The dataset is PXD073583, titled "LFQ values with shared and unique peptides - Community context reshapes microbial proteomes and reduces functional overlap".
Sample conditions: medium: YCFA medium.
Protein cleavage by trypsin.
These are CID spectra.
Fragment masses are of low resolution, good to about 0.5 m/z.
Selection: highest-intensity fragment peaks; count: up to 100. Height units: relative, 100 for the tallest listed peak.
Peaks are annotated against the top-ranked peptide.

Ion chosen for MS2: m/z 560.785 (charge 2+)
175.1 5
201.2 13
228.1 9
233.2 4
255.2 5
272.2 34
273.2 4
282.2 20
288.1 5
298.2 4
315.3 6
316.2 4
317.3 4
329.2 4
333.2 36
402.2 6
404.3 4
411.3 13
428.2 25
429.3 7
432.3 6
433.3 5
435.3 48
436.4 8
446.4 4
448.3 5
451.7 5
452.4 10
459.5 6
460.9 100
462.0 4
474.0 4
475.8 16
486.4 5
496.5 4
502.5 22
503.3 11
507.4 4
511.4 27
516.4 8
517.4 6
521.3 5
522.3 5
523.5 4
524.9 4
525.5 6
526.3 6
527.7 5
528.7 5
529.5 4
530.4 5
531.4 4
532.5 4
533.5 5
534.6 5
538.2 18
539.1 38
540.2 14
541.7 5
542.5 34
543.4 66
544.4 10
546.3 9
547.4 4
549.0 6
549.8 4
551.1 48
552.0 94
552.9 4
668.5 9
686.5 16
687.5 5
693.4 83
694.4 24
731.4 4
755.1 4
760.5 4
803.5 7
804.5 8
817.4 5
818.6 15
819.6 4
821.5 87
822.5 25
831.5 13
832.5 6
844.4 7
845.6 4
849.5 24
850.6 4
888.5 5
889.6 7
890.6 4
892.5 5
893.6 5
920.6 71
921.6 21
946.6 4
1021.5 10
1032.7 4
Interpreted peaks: 201.2 b2, 255.2 y2-NH3, 272.2 y2 or a3, 282.2 b3-H2O, 411.3 b4-NH3 or y6(2+), 428.2 b4, 429.3 b4 M+1, 435.3 y3, 436.4 y3 M+1, 460.9 y7(2+), 502.5 y8-H2O(2+), 511.4 y8(2+), 546.3 y4-H2O, 552.0 p-H2O(2+), 668.5 b6-H2O, 686.5 b6, 687.5 b6 M+1, 693.4 y5, 694.4 y5 M+1, 803.5 y6-H2O, 821.5 y6, 822.5 y6 M+1, 831.5 b7-H2O, 849.5 b7, 850.6 b7 M+1, 920.6 y7, 921.6 y7 M+1, 946.6 b8, 1021.5 y8
Peptide candidates:
* VTVQEEYPR 0.99
Theoretical neutral mass: 1119.5560 Da
Intensity explained: 58%
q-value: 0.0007